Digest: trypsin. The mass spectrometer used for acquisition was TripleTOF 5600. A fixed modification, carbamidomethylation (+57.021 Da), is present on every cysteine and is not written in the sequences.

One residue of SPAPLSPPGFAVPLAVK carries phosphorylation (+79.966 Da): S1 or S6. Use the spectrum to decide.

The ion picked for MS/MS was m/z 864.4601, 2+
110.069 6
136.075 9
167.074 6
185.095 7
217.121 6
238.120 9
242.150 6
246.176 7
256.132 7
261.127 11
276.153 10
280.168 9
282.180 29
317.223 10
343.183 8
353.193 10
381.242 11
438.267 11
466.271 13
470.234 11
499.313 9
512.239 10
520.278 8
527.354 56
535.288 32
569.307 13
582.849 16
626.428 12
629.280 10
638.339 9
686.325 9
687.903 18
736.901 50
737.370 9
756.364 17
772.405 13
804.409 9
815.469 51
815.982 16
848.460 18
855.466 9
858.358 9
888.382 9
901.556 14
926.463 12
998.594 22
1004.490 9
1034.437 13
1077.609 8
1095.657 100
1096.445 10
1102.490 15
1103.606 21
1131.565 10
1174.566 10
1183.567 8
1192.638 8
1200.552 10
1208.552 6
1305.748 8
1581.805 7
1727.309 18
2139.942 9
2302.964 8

Ion(s) b5 at 466.271, y14^2 at 736.901 and y15^2 at 772.405: match for S6, no match for S1. Assigned site S6: SPAPLS[Phospho]PPGFAVPLAVK.

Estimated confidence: 0.99
Explained peaks: b2 (185.095), b3-H2O (238.120), y2 (246.176), b3 (256.132), int. APL (282.180), y3 (317.223), b5 (466.271), y5 (527.354), b6-H3PO4 (535.288), int. PPGFAV (569.307), y12-H3PO4^2 (582.849), y6 (626.428), y14-H3PO4^2 (687.903), y14^2 (736.901), y15^2 (772.405), precursor-H3PO4^2 (815.469), precursor-H2O^2 (855.466), y9 (901.556), y10 (998.594), y11 (1095.657), b11 (1102.490), b12-H3PO4 (1103.606), b12-H2O (1183.567), b16 (1581.805)